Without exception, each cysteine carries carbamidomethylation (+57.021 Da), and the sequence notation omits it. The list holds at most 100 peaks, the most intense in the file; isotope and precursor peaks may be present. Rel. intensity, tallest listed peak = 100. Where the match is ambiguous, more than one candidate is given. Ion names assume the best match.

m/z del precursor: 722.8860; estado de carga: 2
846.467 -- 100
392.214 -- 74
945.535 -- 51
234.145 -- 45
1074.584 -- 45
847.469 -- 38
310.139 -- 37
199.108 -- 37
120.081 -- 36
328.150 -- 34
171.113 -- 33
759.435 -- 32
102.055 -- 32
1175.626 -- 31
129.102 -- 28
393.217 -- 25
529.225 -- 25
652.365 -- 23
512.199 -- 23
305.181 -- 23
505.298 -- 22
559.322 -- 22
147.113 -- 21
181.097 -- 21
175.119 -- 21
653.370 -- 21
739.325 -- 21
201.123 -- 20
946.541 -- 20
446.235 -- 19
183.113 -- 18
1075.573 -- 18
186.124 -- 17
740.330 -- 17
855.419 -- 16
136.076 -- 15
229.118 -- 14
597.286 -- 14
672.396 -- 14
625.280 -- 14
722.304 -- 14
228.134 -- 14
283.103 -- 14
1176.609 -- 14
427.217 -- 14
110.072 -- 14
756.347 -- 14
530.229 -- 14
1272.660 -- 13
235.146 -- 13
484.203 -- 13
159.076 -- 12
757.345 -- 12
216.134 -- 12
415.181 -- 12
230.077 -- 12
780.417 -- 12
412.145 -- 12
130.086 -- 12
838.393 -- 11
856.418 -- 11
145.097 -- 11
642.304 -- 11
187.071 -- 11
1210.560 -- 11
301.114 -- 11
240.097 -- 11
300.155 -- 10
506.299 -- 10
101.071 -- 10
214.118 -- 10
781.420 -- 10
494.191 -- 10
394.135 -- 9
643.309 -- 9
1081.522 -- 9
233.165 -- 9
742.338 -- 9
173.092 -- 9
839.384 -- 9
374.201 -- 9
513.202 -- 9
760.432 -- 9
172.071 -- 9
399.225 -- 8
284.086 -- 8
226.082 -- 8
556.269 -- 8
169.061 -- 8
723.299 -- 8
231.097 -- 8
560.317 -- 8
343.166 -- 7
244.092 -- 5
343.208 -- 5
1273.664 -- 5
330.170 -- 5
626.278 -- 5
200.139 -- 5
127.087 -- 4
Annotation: 101.07: Q immonium; 102.06: E immonium; 145.10: a2; 173.09: b2; 175.12: y1; 300.16: TPT internal; 310.14: PTE-18 internal; 328.15: PTE internal; 427.22: PTEV internal; 446.24: y3; 559.32: y4; 759.44: y6; 760.43: y6 iso1; 846.47: y7; 847.47: y7 iso1; 945.54: y8; 946.54: y8 iso1; 1074.58: y9; 1175.63: y10
Assignment: ATPTEVSSILE[Methyl]QR (90%)
Modified residues: methylation on E11
Elemental formula: C61H105N17O23
Share of listed intensity explained: 31%
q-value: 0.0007
From protein: ATP synthase subunit alpha, mitochondrial (atp-1, P37211)
Position in protein: 44-56
Organism: Neurospora crassa
Measured neutral mass: 1443.757 Da

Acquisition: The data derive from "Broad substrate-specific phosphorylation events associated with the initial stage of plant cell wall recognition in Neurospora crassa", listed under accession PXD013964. Biological source: Neurospora crassa. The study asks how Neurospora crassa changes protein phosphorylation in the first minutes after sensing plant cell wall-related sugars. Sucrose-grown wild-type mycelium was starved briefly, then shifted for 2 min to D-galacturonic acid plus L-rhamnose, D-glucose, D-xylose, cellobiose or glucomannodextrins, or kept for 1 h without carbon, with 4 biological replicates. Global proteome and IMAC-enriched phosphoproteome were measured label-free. Conditions of this sample: strain: FGSC 2489; genotype: wild type; medium: Vogel's salts, pre-grown on 2% sucrose; treatment: glucomannodextrins; dose: 2 mM; time: 2 minute. Cleaved with trypsin. MS used: Q Exactive.